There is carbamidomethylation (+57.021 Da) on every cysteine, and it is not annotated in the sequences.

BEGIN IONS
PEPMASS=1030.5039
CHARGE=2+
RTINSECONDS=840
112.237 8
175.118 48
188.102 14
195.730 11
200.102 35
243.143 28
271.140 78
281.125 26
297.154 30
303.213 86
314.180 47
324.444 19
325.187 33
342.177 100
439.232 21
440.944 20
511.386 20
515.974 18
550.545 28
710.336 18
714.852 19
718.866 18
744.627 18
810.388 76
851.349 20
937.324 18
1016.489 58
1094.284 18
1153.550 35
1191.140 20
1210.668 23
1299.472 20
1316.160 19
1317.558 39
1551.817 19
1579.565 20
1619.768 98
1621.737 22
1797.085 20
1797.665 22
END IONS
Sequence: GAAAAVPSGPGAHGGGGGGGAQDKR (confidence 90%)
Modifications: none
Mass error: -0.5 ppm
Bond coverage: 8 of 24
Peaks accounted for: b5 342.18; y19 1619.77; y2 303.21; b4 271.14; y19(2+) 810.39; y12 1016.49; y1 175.12; a5 314.18; y13 1153.55; b3 200.10; a4 243.14

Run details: Sample conditions: run type: standard. Tandem mass spectra were obtained by HCD. Sample: chemically synthesised peptides.